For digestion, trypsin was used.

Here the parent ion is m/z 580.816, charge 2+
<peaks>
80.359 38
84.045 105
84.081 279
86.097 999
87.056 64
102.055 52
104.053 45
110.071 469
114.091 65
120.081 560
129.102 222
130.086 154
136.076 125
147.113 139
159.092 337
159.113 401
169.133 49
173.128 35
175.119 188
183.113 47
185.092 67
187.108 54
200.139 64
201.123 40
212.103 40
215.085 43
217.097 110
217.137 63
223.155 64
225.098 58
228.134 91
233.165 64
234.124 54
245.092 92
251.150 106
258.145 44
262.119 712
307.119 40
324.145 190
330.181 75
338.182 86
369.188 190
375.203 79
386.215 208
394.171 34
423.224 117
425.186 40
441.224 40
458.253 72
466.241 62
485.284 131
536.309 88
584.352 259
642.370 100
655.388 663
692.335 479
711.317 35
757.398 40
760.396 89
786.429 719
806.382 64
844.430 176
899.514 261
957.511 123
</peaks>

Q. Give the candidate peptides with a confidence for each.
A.
  FNIMAVVPNR, 99%

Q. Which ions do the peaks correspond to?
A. 86.10: L/I immonium; 87.06: N immonium; 104.05: M immonium; 120.08: F immonium; 175.12: y1; 200.14: internal NI-CO; 212.10: internal PN; 228.13: internal NI; 234.12: a2; 245.09: b2-NH3; 262.12: b2; 369.19: y3-NH3; 375.20: b3; 386.22: y3; 485.28: y4; 584.35: y5; 655.39: y6; 786.43: y7; 899.51: y8

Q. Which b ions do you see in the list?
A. b2 and b3.

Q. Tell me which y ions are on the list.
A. y1, y3, y4, y5, y6, y7 and y8.